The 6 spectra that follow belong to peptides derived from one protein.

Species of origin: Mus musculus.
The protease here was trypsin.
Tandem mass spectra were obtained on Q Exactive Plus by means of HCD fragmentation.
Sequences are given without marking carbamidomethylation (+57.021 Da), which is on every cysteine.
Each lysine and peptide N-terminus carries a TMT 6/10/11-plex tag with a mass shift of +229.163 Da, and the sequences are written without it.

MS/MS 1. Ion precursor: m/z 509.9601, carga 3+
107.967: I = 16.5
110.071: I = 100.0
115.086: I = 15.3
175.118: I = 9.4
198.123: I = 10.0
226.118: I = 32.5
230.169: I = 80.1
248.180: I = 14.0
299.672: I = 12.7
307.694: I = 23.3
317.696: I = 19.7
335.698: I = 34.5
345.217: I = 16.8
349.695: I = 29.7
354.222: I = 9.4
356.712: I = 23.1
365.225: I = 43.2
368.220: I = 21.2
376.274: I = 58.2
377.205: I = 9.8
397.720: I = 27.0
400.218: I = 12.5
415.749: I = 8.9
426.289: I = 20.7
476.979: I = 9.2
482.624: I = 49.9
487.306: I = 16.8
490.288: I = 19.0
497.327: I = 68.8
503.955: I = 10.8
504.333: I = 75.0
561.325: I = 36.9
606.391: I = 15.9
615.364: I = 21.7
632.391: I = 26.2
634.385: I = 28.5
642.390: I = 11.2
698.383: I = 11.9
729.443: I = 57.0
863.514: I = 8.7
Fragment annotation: {"376.274": "y1 +K", "504.333": "y2 +Q", "632.391": "y3 +Q", "729.443": "y4 +P", "365.225": "y4++", "415.749": "y5++ +T", "377.205": "b1 +M[Oxidation]", "490.288": "b2 +L", "561.325": "b3 +A", "698.383": "b4 +H", "349.695": "b4++", "400.218": "b5++ +T", "487.306": "y2-NH3", "615.364": "y3-NH3", "356.712": "y4-NH3++", "426.289": "b2-CH4SO", "497.327": "b3-CH4SO", "634.385": "b4-CH4SO", "503.955": "parent-H2O+++", "198.123": "int(PQ-CO)", "226.118": "int(PQ)", "110.071": "Imm-H", "230.169": "tag ion"}
What it could be:
1. M[Oxidation]LAHTPQQK, confident

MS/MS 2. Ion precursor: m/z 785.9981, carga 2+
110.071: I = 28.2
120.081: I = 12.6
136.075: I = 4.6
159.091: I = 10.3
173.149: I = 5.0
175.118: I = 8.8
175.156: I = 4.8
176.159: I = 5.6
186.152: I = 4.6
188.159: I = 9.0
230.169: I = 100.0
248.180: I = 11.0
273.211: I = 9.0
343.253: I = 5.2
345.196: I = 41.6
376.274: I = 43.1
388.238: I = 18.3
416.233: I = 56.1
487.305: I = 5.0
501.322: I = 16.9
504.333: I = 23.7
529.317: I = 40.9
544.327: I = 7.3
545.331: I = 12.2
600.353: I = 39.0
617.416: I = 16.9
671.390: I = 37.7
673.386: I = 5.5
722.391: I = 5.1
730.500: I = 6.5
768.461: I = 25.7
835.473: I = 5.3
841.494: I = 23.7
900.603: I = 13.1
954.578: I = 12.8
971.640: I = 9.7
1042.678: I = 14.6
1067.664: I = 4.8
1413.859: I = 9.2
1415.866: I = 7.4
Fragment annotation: {"376.274": "y1 +K", "504.333": "y2 +Q", "617.416": "y3 +L", "730.500": "y4 +L", "900.603": "y6 +LG", "971.640": "y7 +A", "1042.678": "y8 +A", "345.196": "b1 +D", "416.233": "b2 +A", "529.317": "b3 +I", "600.353": "b4 +A", "671.390": "b5 +A", "841.494": "b7 +LG", "954.578": "b8 +L", "1067.664": "b9 +L", "487.305": "y2-NH3", "388.238": "a2", "501.322": "a3", "230.169": "tag ion"}
What it could be:
1. DAIAALGLLQK, confident

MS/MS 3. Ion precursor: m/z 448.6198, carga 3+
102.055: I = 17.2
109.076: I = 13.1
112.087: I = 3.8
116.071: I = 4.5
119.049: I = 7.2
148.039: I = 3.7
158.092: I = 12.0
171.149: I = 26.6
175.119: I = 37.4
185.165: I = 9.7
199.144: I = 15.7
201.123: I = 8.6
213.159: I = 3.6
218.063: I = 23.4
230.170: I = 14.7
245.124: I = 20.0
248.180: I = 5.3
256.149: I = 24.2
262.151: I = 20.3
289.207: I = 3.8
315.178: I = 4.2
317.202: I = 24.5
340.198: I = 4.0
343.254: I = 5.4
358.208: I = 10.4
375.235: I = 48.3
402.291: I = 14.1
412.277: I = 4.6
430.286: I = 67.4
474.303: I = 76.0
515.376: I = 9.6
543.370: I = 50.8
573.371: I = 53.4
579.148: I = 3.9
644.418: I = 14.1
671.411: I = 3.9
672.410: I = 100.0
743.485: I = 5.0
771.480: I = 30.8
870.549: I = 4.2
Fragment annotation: {"175.119": "y1 +R", "262.151": "y2 +S", "375.235": "y3 +L", "474.303": "y4 +V", "573.371": "y5 +V", "317.202": "b1 +S", "430.286": "b2 +L", "543.370": "b3 +L", "672.410": "b4 +E", "771.480": "b5 +V", "870.549": "b6 +V", "158.092": "y1-NH3", "245.124": "y2-NH3", "358.208": "y3-NH3", "412.277": "b2-H2O", "289.207": "a1", "402.291": "a2", "515.376": "a3", "644.418": "a4", "743.485": "a5", "171.149": "int(VV-CO)", "185.165": "int(VL-CO)", "199.144": "int(VV)", "201.123": "int(LS)", "213.159": "int(VL)", "102.055": "Imm-E", "112.087": "Imm-R-NH3", "230.170": "tag ion"}
What it could be:
1. SLLEVVVLSR, confident

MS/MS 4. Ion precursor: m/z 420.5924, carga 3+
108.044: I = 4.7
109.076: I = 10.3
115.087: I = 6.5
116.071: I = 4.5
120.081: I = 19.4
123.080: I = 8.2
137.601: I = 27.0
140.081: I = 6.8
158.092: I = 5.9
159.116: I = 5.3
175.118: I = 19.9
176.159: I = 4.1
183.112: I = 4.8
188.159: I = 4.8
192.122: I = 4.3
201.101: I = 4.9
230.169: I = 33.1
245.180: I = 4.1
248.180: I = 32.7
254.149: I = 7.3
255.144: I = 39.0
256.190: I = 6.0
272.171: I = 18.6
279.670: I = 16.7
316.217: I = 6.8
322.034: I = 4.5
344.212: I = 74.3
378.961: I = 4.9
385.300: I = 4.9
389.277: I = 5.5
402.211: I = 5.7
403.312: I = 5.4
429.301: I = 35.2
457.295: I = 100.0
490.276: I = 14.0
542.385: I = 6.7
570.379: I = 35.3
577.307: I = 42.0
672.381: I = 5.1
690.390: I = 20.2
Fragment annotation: {"175.118": "y1 +R", "272.171": "y2 +P", "490.276": "y4 +AF", "577.307": "y5 +S", "690.390": "y6 +L", "344.212": "b1 +N", "457.295": "b2 +L", "570.379": "b3 +I", "158.092": "y1-NH3", "255.144": "y2-NH3", "402.211": "y3-NH3", "672.381": "y6-H2O", "316.217": "a1", "429.301": "a2", "542.385": "a3", "120.081": "Imm-F", "230.169": "tag ion"}
What it could be:
1. NLILSAFPR, confident

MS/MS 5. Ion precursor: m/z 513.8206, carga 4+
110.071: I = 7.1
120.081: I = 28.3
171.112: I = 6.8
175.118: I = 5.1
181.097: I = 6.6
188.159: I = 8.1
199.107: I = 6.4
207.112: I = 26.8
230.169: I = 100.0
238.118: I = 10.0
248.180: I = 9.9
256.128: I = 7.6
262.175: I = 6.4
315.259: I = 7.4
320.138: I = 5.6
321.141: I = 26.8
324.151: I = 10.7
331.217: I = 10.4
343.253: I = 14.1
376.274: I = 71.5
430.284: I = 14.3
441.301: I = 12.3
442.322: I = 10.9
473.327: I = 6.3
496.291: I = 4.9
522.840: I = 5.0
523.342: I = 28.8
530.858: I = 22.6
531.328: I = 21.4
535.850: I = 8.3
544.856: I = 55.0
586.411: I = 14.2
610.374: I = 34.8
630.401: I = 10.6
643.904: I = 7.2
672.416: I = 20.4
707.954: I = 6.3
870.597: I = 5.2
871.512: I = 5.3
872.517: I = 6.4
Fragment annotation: {"376.274": "y1 +K", "523.342": "y2 +F", "262.175": "y2++", "610.374": "y3 +S", "331.217": "b1 +T", "430.284": "b2 +V", "531.328": "b3 +T", "630.401": "b4 +V", "544.856": "b6++ +TK", "643.904": "b8++ +PT", "672.416": "b9++ +G", "535.850": "b6-H2O++", "171.112": "int(PT-CO)", "181.097": "int(PT-H2O)", "199.107": "int(PT)", "238.118": "int(PTG-H2O)", "256.128": "int(PTG)", "120.081": "Imm-F", "230.169": "tag ion"}
What it could be:
1. TVTVTKPTGVSFK, confident

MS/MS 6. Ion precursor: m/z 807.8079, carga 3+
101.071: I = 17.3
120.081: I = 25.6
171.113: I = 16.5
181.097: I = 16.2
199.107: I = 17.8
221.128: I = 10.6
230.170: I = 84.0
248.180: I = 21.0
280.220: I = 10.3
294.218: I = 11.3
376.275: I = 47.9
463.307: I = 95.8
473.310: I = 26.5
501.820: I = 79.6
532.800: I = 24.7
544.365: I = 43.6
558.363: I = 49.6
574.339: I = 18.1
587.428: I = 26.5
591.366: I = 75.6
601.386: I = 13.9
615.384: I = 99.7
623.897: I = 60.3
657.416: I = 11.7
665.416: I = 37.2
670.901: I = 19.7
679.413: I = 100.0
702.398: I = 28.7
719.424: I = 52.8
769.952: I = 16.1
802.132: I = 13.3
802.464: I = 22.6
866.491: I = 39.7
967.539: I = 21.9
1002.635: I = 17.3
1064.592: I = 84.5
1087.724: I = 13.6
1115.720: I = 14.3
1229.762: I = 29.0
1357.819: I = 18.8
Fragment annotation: {"376.275": "y1 +K", "463.307": "y2 +S", "591.366": "y3 +Q", "719.424": "y4 +Q", "866.491": "y5 +F", "967.539": "y6 +T", "1064.592": "y7 +P", "532.800": "y7++", "587.428": "b1 +K", "294.218": "b1++", "473.310": "b5++", "1002.635": "b6 +G", "501.820": "b6++", "1115.720": "b7 +L", "558.363": "b7++", "1229.762": "b8 +N", "615.384": "b8++", "1357.819": "b9 +Q", "679.413": "b9++", "574.339": "y3-NH3", "702.398": "y4-NH3", "670.901": "b9-NH3++", "769.952": "b11-NH3++", "1087.724": "a7", "802.132": "parent-NH3+++", "171.113": "int(LG)", "181.097": "int(PT-H2O)", "199.107": "int(PT)", "101.071": "Imm-Q", "120.081": "Imm-F", "230.170": "tag ion", "802.464": "parent-NH3+++ isotope"}
What it could be:
1. KLGTSGLNQPTFQQSK, confident

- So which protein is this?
  CCR4-NOT transcription complex subunit 1 (Cnot1, Q6ZQ08).